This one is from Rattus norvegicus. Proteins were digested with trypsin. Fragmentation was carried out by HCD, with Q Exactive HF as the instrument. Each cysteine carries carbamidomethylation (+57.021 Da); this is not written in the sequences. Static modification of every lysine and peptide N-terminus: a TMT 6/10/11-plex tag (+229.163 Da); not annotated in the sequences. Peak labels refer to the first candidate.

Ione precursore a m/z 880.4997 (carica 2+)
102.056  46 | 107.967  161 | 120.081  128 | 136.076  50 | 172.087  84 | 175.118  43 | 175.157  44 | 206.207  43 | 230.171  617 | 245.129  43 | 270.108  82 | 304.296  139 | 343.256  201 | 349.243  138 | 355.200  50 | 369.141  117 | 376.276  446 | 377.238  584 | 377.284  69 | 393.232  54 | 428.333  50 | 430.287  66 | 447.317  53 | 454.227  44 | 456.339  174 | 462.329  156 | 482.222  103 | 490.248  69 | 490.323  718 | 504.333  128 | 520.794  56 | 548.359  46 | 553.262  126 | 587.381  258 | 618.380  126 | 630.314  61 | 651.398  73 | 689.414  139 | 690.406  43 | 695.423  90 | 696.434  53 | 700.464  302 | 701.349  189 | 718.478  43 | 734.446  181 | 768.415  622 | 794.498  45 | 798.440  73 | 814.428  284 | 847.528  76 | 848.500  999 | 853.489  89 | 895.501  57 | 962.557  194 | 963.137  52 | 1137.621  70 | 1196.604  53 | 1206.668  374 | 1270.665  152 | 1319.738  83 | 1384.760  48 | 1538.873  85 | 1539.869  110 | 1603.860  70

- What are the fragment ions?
  120.081 -> imm(F), 230.171 -> whole tag, 349.243 -> a1, 376.276 -> y1, 377.238 -> b1, 462.329 -> a2, 490.323 -> b2, 504.333 -> y2, 587.381 -> b3, 651.398 -> y3, 734.446 -> b4, 798.440 -> y4, 847.528 -> b5, 848.500 -> precursor-CH4SO++, 962.557 -> b6, 1206.668 -> y8-CH4SO, 1270.665 -> y8

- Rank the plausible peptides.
  1. FLPFLDM[Oxidation]FQK - 99%

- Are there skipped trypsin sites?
  No missed cleavages.

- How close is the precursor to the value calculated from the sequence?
  The mass error is +3.6 ppm, as the calculated m/z is 880.4965.